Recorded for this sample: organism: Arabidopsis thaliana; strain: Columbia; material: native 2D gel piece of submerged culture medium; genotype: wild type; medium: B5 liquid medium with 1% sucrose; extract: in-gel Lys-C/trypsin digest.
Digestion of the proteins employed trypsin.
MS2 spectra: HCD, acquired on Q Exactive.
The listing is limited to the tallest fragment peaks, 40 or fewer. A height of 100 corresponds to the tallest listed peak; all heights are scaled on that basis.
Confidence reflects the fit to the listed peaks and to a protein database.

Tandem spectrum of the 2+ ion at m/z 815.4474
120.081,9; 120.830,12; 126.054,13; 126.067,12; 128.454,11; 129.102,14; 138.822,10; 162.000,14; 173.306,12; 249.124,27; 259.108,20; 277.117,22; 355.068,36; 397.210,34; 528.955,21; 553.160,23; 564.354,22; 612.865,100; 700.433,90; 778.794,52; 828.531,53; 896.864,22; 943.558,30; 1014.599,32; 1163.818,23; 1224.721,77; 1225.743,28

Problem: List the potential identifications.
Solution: EFEPLADKPTLTLR
Match probability: 99%

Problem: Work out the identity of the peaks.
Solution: 120.081: immonium F | 249.124: a2 | 259.108: b2-H2O | 277.117: b2 | 397.210: internal-PLAD | 564.354: y10++ | 612.865: y11++ | 700.433: y6 | 828.531: y7 | 943.558: y8 | 1014.599: y9 | 1224.721: y11